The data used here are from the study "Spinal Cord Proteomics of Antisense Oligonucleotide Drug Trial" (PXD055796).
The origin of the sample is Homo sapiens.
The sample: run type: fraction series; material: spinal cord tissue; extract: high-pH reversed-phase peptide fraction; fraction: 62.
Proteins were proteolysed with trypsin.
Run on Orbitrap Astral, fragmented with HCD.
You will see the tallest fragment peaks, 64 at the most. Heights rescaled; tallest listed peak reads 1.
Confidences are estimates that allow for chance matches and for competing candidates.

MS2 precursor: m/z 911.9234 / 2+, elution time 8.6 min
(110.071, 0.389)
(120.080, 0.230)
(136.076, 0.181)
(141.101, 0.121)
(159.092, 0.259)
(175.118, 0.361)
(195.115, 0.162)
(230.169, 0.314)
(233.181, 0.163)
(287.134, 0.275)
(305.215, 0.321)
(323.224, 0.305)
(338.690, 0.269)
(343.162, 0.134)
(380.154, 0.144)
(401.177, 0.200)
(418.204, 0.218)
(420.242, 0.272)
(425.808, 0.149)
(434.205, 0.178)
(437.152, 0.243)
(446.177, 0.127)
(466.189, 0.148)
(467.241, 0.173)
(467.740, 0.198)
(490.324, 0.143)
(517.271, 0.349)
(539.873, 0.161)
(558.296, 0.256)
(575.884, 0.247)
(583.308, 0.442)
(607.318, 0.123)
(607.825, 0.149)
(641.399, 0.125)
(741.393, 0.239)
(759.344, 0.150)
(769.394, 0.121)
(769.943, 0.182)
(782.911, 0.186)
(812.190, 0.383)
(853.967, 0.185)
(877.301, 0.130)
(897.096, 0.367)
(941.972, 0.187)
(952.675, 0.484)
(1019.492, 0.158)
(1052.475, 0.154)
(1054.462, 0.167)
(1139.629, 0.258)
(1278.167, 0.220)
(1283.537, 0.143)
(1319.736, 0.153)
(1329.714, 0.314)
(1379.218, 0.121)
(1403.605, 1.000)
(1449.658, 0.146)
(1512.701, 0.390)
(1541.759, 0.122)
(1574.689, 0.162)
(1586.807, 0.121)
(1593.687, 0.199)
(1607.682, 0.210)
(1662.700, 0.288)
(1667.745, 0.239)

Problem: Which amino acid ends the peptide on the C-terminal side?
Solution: R, that is, arginine.

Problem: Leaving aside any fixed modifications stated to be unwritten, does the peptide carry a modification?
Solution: Yes. Mods: a TMTpro tag on the N-terminus and carbamidomethylation on C5.

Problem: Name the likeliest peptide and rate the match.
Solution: [TMTpro]-DYWTC[Carbamidomethyl]FEVNER
Estimated confidence: almost certain

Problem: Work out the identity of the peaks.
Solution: 1403.605 [y10], 583.308 [b2], 175.118 [y1], 517.271 [y4], 305.215 [cleaved tag], 287.134 [y2-NH3], 420.242 [b1], 159.092 [Imm-W], 437.152 [internal-C[Carbamidomethyl]FE], 741.393 [a3], 120.080 [Imm-F], 418.204 [y3], 401.177 [y3-NH3], 136.076 [Imm-Y], 1054.462 [y8], 343.162 [internal-EVN], 769.394 [b3]

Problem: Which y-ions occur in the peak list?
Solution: y1, y3, y4, y8 and y10.

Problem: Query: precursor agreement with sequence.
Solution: The m/z calculates to 911.9231, so the error is +0.3 ppm.

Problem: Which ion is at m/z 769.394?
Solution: For m/z 769.394, the assignment is b3: the first 3 residues (DYW), charge 1+.

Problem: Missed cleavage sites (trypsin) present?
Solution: Count: 0.